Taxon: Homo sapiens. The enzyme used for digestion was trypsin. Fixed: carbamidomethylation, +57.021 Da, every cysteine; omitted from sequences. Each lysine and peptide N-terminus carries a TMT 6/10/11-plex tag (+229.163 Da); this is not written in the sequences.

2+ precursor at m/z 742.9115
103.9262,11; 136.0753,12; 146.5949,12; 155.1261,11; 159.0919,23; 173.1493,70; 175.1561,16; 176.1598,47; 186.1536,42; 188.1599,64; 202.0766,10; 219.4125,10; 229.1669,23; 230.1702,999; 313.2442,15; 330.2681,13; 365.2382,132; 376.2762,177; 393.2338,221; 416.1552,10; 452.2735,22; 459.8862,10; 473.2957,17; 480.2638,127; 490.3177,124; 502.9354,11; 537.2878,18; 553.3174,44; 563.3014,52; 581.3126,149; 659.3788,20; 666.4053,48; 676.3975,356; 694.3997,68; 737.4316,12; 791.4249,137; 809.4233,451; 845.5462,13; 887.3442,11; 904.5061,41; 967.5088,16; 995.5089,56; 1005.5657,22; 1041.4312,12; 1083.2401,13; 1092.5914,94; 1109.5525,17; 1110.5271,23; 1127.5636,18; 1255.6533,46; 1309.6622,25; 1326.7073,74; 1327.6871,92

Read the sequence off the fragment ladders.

The precursor, m/z 742.9115 with charge state 2+, has neutral mass 1483.808 Da.

y fragments, read from the C-terminus, starting with one water and one proton (19.018):
y1 376.2762: +357.2584 = K(+229.16)
y2 490.3177: +114.0415 = N
y3 676.3975: +186.0798 = W
y4 791.4249: +115.0274 = D
y5 904.5061: +113.0812 = L/I
y6 1005.5657: +101.0596 = T
y7 1092.5914: +87.0257 = S
Gap between the last y ion and the whole peptide (MH+): 392.22 = Y with the terminal +229.16

b series, N-terminal end first, starting from the mass of a proton (1.007):
b1 393.2338: +392.2265 = Y with the terminal +229.16
b2 480.2638: +87.0300 = S
b3 581.3126: +101.0488 = T
b4 694.3997: +113.0871 = L/I
b5 809.4233: +115.0236 = D
b6 995.5089: +186.0856 = W
b7 1109.5525: +114.0436 = N
From the final b ion to the full peptide (MH+, water subtracted): 357.25 = K(+229.16)

Record: peptide YSTIDWNK, matched; mass 1483.808 Da, calculated. Telling L from I takes more than these masses.

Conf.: 0.99
Interpreted peaks: 230.1702 is cleaved tag; 809.4233 is b5+; 676.3975 is y3+; 393.2338 is b1+; 376.2762 is y1+; 581.3126 is b3+; 791.4249 is y4+; 365.2382 is a1+; 480.2638 is b2+; 490.3177 is y2+; 1092.5914 is y7+; 694.3997 is b4+; 995.5089 is b6+; 563.3014 is b3-H2O+; 666.4053 is a4+; 553.3174 is a3+; 904.5061 is y5+; 159.0919 is W immonium; 452.2735 is a2+; 1005.5657 is y6+; 659.3788 is y3-NH3+; 1109.5525 is b7+; 473.2957 is y2-NH3+; 967.5088 is a6+; 136.0753 is Y immonium; 416.1552 is DWN internal